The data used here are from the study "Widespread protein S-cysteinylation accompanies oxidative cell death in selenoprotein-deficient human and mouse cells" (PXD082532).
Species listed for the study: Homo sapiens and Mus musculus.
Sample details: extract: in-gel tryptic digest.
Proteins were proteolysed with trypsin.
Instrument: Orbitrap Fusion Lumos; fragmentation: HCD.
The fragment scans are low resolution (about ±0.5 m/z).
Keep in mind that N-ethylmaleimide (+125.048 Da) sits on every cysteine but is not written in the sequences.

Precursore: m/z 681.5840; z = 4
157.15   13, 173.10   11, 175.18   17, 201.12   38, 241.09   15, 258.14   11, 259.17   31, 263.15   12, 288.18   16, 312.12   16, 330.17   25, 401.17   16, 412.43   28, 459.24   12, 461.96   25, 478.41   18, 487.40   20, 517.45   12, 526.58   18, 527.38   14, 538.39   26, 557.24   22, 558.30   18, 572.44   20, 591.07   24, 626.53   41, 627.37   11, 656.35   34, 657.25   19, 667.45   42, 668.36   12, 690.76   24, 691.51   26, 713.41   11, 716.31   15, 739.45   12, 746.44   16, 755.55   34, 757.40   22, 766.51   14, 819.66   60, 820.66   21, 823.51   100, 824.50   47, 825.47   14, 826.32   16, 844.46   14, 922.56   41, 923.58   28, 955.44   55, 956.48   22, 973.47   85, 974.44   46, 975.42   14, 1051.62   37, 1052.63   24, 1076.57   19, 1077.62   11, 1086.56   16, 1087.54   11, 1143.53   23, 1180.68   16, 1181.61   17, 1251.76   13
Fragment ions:
175.18 → y1 +R
288.18 → y2 +L
401.17 → y3 +L
201.12 → y3++
538.39 → y4 +H
667.45 → y5 +E
766.51 → y6 +V
823.51 → y7 +G
412.43 → y7++
922.56 → y8 +V
461.96 → y8++
1051.62 → y9 +E
1180.68 → y10 +E
591.07 → y10++
1251.76 → y11 +A
626.53 → y11++
755.55 → y13++ +EE
819.66 → y15++ +GA
557.24 → b4
656.35 → b5 +V
757.40 → b6 +T
844.46 → b7 +S
973.47 → b8 +E
487.40 → b8++
1086.56 → b9 +I
1143.53 → b10 +G
572.44 → b10++
157.15 → y1-H2O
746.44 → y13-H2O++
739.45 → b6-H2O
826.32 → b7-H2O
955.44 → b8-H2O
263.15 → a2
657.25 → b5 iso1
668.36 → y5 iso1
824.50 → y7 iso1
923.58 → y8 iso1
956.48 → b8-H2O iso1
974.44 → b8 iso1
1052.63 → y9 iso1
1087.54 → b9 iso1
Best candidate: [Acetyl]-TFEHVTSEIGAEEAEEVGVEHLLR
Reliability: low, 45%
Neutral mass: 2722.307 Da